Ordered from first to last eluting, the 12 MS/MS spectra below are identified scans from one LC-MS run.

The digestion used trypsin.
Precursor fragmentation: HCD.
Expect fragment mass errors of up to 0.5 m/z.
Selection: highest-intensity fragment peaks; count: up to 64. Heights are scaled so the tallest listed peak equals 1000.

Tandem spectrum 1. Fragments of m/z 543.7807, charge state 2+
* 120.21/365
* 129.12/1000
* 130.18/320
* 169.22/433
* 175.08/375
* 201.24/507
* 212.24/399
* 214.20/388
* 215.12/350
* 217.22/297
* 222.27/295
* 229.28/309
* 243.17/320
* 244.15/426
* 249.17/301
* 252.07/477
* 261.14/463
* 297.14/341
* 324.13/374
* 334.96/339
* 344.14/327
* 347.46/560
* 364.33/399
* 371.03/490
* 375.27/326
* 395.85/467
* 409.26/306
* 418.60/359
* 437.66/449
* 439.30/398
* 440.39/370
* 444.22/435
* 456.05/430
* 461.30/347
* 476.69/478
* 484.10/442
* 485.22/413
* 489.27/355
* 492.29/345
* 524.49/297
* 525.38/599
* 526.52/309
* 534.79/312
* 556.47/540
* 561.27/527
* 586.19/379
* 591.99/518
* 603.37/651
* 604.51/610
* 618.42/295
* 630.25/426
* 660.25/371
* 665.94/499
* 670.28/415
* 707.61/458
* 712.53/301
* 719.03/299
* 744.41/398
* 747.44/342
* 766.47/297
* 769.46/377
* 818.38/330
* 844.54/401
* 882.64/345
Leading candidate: LEQLNAGEGR
Chance of being right: 0.90
Chemical formula: C44H75N15O17
Matched intensity: 13%
Species: Deinococcus radiodurans
Assignments:
y1: 175.08
b2: 243.17
b3: 371.03
b4: 484.10
y5: 489.27
prec-H2O 2+: 534.79
y6: 603.37
y8: 844.54

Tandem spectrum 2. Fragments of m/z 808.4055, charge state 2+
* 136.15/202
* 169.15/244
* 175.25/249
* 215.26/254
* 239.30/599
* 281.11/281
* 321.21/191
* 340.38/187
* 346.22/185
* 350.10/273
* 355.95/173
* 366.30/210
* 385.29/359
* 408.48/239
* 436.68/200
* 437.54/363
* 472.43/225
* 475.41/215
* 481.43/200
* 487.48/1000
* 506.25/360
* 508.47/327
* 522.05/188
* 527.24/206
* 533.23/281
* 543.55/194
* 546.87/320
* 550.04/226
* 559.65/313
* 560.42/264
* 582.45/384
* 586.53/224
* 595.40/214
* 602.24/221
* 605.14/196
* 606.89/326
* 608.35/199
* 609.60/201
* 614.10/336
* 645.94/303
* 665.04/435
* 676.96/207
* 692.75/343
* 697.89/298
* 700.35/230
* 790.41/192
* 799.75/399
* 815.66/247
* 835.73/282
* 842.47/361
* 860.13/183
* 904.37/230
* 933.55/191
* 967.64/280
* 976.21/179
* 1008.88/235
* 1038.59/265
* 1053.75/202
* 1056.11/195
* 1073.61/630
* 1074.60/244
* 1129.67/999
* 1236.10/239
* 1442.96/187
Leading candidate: GTEVRPSLSSDSPAGR
Chance of being right: 0.98
Chemical formula: C65H110N22O26
Matched intensity: 25%
Species: Deinococcus radiodurans
Assignments:
y1: 175.25
y2-NH3: 215.26
y5: 487.48
b5: 543.55
y6: 602.24
y13 2+: 665.04
prec-H2O 2+: 799.75
y11: 1073.61
y11 isotope: 1074.60
b11: 1129.67

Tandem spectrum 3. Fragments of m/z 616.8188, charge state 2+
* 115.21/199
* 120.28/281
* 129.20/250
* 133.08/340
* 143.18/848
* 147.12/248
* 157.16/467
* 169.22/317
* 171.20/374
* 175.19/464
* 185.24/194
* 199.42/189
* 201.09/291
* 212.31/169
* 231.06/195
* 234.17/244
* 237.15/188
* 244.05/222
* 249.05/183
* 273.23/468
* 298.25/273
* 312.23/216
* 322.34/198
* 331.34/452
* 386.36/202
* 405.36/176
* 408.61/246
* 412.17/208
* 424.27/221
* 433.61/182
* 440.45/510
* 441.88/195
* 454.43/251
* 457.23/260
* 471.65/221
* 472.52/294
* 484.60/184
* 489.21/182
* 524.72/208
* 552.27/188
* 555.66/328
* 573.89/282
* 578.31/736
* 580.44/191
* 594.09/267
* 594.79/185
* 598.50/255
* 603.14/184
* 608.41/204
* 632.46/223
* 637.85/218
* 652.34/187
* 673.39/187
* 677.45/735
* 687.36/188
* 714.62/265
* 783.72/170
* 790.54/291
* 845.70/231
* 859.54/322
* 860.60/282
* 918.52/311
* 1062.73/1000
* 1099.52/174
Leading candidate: AVSGQLVSC(cam)PSK
Chance of being right: 0.99
Chemical formula: C51H89N15O18S
Matched intensity: 30%
Species: Deinococcus radiodurans
Assignments:
y1-H2O: 129.20
a2: 143.18
y1: 147.12
b2: 171.20
y2: 234.17
y3: 331.34
y5: 578.31
y6: 677.45
y7: 790.54
y8: 918.52
y10: 1062.73

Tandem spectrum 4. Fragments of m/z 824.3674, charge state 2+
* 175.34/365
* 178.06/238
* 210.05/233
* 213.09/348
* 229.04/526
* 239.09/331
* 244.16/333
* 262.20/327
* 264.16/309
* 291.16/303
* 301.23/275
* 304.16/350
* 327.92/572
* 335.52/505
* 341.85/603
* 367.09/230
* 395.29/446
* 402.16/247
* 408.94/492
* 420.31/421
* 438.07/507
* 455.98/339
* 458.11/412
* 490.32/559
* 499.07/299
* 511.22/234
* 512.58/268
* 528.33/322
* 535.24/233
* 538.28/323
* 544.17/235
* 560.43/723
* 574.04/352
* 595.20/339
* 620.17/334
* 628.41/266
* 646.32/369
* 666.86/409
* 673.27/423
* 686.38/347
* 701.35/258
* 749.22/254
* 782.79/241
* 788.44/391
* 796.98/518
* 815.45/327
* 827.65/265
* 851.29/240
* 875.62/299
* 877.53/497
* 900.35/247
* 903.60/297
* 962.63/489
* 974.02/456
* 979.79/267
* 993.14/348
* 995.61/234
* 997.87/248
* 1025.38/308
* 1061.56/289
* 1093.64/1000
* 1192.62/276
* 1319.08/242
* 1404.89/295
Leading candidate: ENPDVMSESVGEGAAR
Chance of being right: 0.90
Chemical formula: C65H106N20O28S
Matched intensity: 19%
Species: Deinococcus radiodurans
Assignments:
y1: 175.34
b2: 244.16
y6: 560.43
b6: 686.38
prec-H2O 2+: 815.45
y9: 875.62
y10: 962.63
y11: 1093.64
y12: 1192.62
y14: 1404.89

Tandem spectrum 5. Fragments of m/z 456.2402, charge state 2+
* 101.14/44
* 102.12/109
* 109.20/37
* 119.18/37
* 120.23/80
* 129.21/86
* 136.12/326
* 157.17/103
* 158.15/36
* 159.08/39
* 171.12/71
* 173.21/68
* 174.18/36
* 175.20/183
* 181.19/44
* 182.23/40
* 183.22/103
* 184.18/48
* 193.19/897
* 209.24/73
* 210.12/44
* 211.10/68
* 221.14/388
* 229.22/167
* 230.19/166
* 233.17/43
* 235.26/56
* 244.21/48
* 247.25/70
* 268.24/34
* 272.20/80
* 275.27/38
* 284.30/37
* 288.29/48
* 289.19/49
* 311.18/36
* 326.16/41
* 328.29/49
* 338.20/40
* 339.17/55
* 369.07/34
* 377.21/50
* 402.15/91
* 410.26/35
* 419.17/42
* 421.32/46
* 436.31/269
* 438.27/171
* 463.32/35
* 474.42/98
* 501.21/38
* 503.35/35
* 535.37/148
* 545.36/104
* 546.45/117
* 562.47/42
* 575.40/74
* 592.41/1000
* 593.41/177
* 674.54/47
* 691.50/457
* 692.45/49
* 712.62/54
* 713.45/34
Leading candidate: GYVGVFNR
Chance of being right: 0.99
Chemical formula: C42H62N12O11
Matched intensity: 60%
Species: Deinococcus radiodurans
Assignments:
immonium F: 120.23
immonium Y: 136.12
y1-H2O: 157.17
y1: 175.20
a2: 193.19
b2: 221.14
y2-NH3: 272.20
y2: 289.19
b4: 377.21
y3: 436.31
y4: 535.37
y5-NH3: 575.40
y5: 592.41
y5 isotope: 593.41
y6: 691.50
y6 isotope: 692.45

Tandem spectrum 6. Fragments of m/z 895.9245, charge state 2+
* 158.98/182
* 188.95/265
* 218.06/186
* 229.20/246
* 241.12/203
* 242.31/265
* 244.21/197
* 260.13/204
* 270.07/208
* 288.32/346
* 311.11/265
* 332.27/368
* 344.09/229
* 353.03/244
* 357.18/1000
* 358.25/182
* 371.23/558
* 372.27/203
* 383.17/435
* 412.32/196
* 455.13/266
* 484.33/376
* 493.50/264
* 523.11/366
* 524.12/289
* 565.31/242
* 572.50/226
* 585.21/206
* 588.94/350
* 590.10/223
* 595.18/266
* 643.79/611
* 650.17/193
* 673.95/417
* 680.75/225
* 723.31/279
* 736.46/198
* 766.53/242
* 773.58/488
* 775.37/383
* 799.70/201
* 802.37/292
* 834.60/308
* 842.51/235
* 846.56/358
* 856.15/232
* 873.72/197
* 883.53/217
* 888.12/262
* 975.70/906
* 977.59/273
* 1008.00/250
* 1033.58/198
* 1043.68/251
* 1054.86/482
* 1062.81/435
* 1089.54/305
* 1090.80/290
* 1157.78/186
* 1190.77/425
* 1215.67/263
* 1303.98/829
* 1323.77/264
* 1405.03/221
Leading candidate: GETVTITGDAADVEGAER
Chance of being right: 0.90
Chemical formula: C72H119N21O32
Matched intensity: 16%
Species: Deinococcus radiodurans
Assignments:
a3: 260.13
b3-H2O: 270.07
b3: 288.32
y7: 775.37
y8: 846.56
y11: 1089.54
y12: 1190.77
y13: 1303.98
y14: 1405.03

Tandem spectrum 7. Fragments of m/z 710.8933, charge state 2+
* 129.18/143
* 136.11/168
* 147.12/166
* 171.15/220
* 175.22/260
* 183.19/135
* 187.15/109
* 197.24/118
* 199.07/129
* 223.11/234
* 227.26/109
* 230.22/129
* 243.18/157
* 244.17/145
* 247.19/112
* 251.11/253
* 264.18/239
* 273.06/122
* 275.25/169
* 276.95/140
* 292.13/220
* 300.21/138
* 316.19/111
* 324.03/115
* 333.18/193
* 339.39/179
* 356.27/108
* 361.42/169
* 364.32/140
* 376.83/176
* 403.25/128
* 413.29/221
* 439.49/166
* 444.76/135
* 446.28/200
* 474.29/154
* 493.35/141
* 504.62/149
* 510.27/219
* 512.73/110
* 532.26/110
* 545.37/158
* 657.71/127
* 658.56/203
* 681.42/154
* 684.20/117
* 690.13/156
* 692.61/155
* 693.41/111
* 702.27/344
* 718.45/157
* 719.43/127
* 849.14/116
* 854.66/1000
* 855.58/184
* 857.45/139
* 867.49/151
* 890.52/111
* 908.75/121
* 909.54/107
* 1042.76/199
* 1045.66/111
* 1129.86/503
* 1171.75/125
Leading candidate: QYSSTPVLVLSAR
Chance of being right: 0.98
Chemical formula: C63H105N17O20
Matched intensity: 37%
Species: Deinococcus radiodurans
Assignments:
immonium Y: 136.11
y1: 175.22
a2: 264.18
b2-NH3: 275.25
b2: 292.13
y3-NH3: 316.19
y3: 333.18
y4: 446.28
y5: 545.37
y6: 658.56
prec-H2O 2+: 702.27
y8: 854.66
y8 isotope: 855.58
y10: 1042.76
y11: 1129.86

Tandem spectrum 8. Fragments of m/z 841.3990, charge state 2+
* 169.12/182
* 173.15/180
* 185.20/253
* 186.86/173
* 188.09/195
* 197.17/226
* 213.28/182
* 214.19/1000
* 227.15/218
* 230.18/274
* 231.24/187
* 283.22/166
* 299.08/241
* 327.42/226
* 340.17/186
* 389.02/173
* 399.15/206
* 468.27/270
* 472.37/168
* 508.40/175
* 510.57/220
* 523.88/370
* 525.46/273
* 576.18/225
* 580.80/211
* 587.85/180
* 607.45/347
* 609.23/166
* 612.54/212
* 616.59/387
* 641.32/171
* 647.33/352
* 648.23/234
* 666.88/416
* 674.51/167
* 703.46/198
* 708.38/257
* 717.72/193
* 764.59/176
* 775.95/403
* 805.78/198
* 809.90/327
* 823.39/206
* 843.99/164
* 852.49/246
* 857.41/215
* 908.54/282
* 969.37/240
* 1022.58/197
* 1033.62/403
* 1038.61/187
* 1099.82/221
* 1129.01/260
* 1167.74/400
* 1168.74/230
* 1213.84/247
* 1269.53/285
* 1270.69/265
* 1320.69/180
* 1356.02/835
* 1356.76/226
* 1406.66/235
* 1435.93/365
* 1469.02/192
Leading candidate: VNLSTEADNYEADLK
Chance of being right: 0.90
Chemical formula: C71H112N18O29
Matched intensity: 21%
Species: Deinococcus radiodurans
Assignments:
b2-NH3: 197.17
b2: 214.19
b3: 327.42
y7: 852.49
y9: 1038.61
y10: 1167.74
y10 isotope: 1168.74
y12: 1356.02
y13: 1469.02

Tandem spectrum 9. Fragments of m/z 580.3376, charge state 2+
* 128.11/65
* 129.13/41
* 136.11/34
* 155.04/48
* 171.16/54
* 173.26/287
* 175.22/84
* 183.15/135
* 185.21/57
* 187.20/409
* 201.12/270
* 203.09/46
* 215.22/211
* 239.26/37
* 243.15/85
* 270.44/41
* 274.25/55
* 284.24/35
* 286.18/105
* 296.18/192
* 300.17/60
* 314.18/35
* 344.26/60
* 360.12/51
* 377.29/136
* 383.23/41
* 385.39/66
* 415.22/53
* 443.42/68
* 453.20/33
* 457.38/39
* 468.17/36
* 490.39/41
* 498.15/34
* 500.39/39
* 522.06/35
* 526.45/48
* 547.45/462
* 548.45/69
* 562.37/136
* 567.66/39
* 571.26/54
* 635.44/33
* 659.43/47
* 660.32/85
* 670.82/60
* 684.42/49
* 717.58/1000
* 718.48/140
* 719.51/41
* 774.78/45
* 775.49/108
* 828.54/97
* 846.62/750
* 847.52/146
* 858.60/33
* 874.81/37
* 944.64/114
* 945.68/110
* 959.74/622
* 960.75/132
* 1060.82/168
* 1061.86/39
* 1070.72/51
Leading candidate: VTLEGLGLTTR
Chance of being right: 0.99
Chemical formula: C50H90N14O17
Matched intensity: 65%
Species: Deinococcus radiodurans
Assignments:
a2: 173.26
y1: 175.22
b2-H2O: 183.15
b2: 201.12
y5 2+: 274.25
a3: 286.18
b3-H2O: 296.18
b3: 314.18
y3: 377.29
b4: 443.42
y4: 490.39
b5: 500.39
y5: 547.45
y5 isotope: 548.45
y7: 717.58
y7 isotope: 718.48
y8-H2O: 828.54
y8: 846.62
y8 isotope: 847.52
y9: 959.74
y9 isotope: 960.75
y10: 1060.82
y10 isotope: 1061.86

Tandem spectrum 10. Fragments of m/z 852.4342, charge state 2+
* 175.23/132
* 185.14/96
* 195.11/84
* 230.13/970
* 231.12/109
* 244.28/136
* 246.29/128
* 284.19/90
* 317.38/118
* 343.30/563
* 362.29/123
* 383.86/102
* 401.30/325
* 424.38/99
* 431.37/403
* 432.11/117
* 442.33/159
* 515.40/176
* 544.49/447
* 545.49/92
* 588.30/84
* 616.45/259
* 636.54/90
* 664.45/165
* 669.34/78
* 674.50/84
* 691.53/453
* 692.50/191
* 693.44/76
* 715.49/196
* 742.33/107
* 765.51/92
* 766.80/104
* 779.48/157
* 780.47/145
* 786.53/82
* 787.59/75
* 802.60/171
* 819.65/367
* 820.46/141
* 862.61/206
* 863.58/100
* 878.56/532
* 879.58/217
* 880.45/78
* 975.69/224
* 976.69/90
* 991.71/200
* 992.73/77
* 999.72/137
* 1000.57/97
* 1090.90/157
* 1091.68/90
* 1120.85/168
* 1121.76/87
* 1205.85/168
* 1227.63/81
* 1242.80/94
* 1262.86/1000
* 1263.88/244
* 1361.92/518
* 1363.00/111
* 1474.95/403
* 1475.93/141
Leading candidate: TQLVGDDLFVTNPER
Chance of being right: 0.99
Chemical formula: C74H118N20O26
Matched intensity: 50%
Species: Deinococcus radiodurans
Assignments:
y1: 175.23
b2: 230.13
b3: 343.30
y3: 401.30
b4-H2O: 424.38
y7 2+: 432.11
b4: 442.33
y4: 515.40
y5: 616.45
y6: 715.49
y7: 862.61
y7 isotope: 863.58
y8: 975.69
y8 isotope: 976.69
y9: 1090.90
y10: 1205.85
y11: 1262.86
y11 isotope: 1263.88
y12: 1361.92
y12 isotope: 1363.00
y13: 1474.95
y13 isotope: 1475.93

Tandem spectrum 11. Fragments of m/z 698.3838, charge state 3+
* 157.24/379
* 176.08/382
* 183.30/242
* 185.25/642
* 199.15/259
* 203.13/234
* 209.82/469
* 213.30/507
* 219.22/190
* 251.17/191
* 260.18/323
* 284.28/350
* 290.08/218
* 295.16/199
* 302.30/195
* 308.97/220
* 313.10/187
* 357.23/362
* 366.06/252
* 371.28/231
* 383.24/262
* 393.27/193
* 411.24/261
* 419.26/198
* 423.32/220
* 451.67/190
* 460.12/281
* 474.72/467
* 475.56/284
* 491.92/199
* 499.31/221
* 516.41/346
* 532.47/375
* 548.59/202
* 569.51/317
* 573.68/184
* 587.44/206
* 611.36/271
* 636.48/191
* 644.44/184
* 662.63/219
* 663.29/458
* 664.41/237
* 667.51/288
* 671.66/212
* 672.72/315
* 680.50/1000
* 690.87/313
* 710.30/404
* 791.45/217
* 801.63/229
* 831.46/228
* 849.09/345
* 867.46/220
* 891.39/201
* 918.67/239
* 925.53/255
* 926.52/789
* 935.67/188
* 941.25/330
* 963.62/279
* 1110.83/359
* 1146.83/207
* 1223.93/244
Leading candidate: LVAITGEDALTETDKLYLK
Chance of being right: 0.90
Chemical formula: C94H157N21O32
Matched intensity: 19%
Species: Deinococcus radiodurans
Assignments:
a2: 185.25
b2: 213.30
y2: 260.18
b3: 284.28
y9 3+: 371.28
y3: 423.32
y15 2+: 849.09
y17 2+: 941.25
y9: 1110.83
y10: 1223.93

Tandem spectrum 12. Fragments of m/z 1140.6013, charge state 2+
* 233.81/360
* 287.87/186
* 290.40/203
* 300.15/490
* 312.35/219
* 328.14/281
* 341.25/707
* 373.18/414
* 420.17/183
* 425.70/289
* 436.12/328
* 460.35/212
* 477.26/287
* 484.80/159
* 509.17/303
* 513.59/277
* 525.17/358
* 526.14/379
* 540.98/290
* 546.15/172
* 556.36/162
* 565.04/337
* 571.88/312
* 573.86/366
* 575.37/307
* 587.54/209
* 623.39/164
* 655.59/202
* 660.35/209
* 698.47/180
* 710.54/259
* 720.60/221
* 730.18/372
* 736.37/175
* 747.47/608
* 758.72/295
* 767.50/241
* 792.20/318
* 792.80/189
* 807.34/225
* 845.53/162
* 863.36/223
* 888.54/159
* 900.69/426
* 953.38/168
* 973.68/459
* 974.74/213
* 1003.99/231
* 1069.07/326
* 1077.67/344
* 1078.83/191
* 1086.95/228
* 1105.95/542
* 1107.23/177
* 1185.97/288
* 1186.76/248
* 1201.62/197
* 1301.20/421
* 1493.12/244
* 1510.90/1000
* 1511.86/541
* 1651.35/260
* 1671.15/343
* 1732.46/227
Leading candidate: GNGELANNPIDVLQSGNSVILR
Chance of being right: 0.90
Chemical formula: C96H162N30O34
Matched intensity: 27%
Species: Deinococcus radiodurans
Assignments:
b4-NH3: 341.25
y5: 587.54
y7: 758.72
y8: 845.53
y18-H2O 2+: 953.38
y9: 973.68
y9 isotope: 974.74
b11-H2O: 1077.67
b11-H2O isotope: 1078.83
y10: 1086.95
y11: 1185.97
y12: 1301.20
y14: 1510.90
y14 isotope: 1511.86